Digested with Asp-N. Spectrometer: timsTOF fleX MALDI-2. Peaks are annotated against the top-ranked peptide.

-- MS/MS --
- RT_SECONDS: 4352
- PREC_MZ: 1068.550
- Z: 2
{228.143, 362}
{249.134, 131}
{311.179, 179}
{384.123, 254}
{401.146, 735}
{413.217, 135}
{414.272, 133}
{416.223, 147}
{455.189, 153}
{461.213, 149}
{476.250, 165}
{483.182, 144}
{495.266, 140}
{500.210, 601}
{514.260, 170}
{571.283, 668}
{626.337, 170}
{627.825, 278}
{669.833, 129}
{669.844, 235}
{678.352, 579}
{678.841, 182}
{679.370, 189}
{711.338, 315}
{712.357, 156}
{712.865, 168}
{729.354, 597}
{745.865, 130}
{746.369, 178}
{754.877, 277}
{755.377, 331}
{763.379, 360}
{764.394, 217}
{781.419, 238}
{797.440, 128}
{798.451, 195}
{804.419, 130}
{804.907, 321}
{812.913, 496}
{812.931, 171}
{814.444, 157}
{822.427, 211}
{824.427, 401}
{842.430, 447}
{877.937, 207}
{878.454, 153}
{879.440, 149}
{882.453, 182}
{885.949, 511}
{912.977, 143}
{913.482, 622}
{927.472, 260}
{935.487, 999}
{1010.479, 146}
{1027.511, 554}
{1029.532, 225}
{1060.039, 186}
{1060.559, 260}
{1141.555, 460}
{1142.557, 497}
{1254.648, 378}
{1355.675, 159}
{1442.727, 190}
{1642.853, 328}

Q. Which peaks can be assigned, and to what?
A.
781.419 → y7
882.453 → y8 +T
401.146 → b4
500.210 → b5 +V
729.354 → b7 +KT
842.430 → b8 +I
913.482 → b9 +A
1027.511 → b10 +N
514.260 → b10++
1141.555 → b11 +N
571.283 → b11++
1254.648 → b12 +L
627.825 → b12++
1355.675 → b13 +T
678.352 → b13++
1442.727 → b14 +S
1642.853 → b16 +TV
885.949 → b17++ +Q
935.487 → b18++ +V
476.250 → y4-H2O
764.394 → y7-NH3
483.182 → b5-NH3
711.338 → b7-H2O
824.427 → b8-H2O
1010.479 → b10-NH3
669.833 → b13-NH3++
712.865 → b14-H2O++
763.379 → b15-H2O++
812.913 → b16-H2O++
814.444 → a8
1060.039 → parent-NH3++
413.217 → IANN internal
414.272 → KTIA internal
1142.557 → b11 13C

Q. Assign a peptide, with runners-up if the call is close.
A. DNNGVKTIANNLTSTVQVFT (confidence 0.99)

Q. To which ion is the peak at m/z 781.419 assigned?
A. It is y7 at m/z 781.419: the last 7 residues (STVQVFT), charge 1+.